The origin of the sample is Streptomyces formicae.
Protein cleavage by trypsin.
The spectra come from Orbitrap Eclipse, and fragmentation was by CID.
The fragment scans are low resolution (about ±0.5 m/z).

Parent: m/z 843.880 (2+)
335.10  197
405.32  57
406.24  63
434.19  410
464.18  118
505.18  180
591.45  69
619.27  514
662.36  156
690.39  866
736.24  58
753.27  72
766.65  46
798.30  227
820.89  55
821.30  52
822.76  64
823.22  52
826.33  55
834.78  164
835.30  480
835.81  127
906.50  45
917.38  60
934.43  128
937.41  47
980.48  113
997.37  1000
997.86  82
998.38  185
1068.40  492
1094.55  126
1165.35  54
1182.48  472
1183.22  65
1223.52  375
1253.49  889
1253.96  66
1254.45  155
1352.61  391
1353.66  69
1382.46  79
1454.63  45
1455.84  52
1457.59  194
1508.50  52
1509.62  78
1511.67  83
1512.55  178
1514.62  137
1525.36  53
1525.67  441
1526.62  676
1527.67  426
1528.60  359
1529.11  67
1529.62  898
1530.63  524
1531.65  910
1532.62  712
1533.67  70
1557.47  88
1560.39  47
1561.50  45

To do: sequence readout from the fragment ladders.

Precursor record: m/z 843.880 | charge 2+ | neutral mass 1685.745 Da.

Stepping through the y ions from the C-terminus, beginning from water plus a proton (19.018):
y2 335.10: +316.08 = tentatively C(+57.02) + R, order unknown
y3 464.18: +129.08 = E
y5 753.27: +289.09 = tentatively C(+57.02) + E, order unknown
y7 997.37: +244.10 = tentatively D + E, or F + P, or L/I + M, or M(+15.99) + P, order unknown
y8 1068.40: +71.03 = A
y9 1182.48: +114.08 = N
y10 1253.49: +71.01 = A
What is left from the last y ion to MH+: 433.26 = E with the terminal +304.21

b ladder, starting at 1.007 for a proton, read from the N-terminus:
b1 434.19: +433.18 = E with the terminal +304.21
b2 505.18: +70.99 = A
b3 619.27: +114.09 = N
b4 690.39: +71.12 = A
b6 934.43: +244.04 = tentatively D + E, or F + P, or L/I + M, or M(+15.99) + P, order unknown
b7 1094.55: +160.12 = C(+57.02)
b8 1223.52: +128.97 = E
b9 1352.61: +129.09 = E
b10 1512.55: +159.94 = C(+57.02)
Gap between the last b ion and the whole peptide (MH+, less water): 156.19 = R

Together the steps give [+304.2071]-EANA<gap 244.04>C[+57.0215]EEC[+57.0215]R, with each open stretch written as its mass.

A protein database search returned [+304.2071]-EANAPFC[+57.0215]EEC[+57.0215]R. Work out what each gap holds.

Gap 244.04 -> PF (244.121)
Total: 1685.746 Da calculated, 1685.745 Da from the precursor.

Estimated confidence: near certain, 99%
Explained peaks: 997.37 [y7]; 1253.49 [y10]; 690.39 [b4]; 619.27 [b3]; 1068.40 [y8]; 835.30 [prec-H2O^2+]; 1182.48 [y9]; 434.19 [b1]; 1352.61 [b9]; 1223.52 [b8]; 335.10 [y2]; 505.18 [b2]; 1512.55 [b10]; 662.36 [a4]; 934.43 [b6]; 1094.55 [b7]; 464.18 [y3]; 753.27 [y5]; 591.45 [a3]; 1353.66 [b9 13C]; 406.24 [a1]; 917.38 [b6-NH3]; 736.24 [y5-NH3]; 1165.35 [y9-NH3]; 906.50 [a6]